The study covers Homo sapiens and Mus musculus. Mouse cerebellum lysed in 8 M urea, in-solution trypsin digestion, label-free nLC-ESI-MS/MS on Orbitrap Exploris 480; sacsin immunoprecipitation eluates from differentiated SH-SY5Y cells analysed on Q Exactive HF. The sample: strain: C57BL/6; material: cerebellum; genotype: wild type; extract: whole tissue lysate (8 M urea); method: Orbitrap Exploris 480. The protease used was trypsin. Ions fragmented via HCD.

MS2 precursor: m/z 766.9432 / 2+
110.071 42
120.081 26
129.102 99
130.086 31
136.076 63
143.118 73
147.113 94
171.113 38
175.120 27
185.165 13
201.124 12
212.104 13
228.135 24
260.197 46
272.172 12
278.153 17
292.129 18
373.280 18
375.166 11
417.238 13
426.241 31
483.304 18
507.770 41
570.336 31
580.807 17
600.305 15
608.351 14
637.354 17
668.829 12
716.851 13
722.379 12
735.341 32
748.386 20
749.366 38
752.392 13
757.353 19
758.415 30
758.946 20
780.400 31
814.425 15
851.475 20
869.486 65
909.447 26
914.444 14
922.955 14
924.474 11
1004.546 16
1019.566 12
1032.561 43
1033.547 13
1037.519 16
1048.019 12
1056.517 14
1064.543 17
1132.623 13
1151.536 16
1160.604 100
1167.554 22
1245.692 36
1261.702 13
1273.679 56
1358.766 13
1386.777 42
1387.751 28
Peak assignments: y1 +K 147.11 | y2 +L 260.20 | y3 +L 373.28 | b4 483.30 | b5 +S 570.34 | b8 +PTT 869.49 | b10 +YQ 1160.60 | b10++ 580.81 | b11 +L 1273.68 | b11++ 637.35 | b12 +L 1386.78 | y1-H2O 129.10 | y1-NH3 130.09 | y9-NH3 1033.55 | y10-NH3 1132.62 | y11-H2O 1245.69 | y12-H2O 1358.77 | b8-H2O 851.48 | b8-H2O++ 426.24 | b9-H2O++ 507.77 | int. YQ 292.13 | immonium Y 136.08
Candidate: RINVSPTTYQLLK 99%
Calculated mass: 1531.8722 Da
Share of listed intensity explained: 50%
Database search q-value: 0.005
Neutral mass: 1531.872 Da
Further peaks fit a co-eluting peptide: AVGLISHVLEQNQEGDAAYRK, 3+, precursor 766.73. Ions: b2 171.11 | b3 228.14 | y5 608.35 | y7 780.40 | y8 909.45 | y10 1151.54